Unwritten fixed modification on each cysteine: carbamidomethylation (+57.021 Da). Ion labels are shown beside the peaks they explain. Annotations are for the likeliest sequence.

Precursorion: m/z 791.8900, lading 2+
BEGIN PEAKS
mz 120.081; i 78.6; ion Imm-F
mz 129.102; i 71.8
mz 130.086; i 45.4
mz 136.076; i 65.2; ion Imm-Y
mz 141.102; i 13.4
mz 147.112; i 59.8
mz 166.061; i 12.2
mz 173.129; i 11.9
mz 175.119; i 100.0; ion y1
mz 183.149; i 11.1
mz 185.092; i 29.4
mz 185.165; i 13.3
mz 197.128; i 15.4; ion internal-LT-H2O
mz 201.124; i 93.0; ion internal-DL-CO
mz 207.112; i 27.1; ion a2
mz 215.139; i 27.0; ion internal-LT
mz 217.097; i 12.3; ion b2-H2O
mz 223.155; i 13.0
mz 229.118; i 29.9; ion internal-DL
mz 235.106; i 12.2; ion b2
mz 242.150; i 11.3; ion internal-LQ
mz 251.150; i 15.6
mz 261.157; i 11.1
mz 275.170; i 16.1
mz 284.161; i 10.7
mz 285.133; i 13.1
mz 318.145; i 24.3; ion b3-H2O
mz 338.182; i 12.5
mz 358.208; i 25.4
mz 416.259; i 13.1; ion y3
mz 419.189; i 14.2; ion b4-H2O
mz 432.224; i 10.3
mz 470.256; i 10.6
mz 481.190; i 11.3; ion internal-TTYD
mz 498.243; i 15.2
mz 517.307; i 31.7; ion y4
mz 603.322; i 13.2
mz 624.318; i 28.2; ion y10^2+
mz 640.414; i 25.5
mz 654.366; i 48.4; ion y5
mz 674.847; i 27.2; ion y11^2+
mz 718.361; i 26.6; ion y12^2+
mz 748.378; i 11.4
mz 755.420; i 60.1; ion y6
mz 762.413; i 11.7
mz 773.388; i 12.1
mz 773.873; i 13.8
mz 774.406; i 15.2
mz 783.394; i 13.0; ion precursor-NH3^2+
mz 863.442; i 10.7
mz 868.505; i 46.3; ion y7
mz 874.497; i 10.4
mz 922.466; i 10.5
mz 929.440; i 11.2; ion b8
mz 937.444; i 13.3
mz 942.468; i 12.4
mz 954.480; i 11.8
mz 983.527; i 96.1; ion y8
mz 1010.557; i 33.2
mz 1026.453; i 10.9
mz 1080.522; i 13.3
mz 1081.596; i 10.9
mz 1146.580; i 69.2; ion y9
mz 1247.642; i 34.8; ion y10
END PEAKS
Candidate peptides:
1. FSTTYDLTHTLQR - 99%
Elemental formula: C70H107N19O23
Mass error: -8.4 ppm
Bond coverage: 11 of 12
Protein: Phosphatidylinositol-3-phosphatase SAC1 (SACM1L, Q9NTJ5)
Location: 133-145
Taxon: Homo sapiens
Observed mass: 1581.765 Da
Residues the ladder does not order: L11-Q12

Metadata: The sample was sourced from Homo sapiens. Sample conditions: run type: fraction series; strain: HEK293; material: cells; dose: 250 µg peptide; fraction: 06. Fragmented using HCD.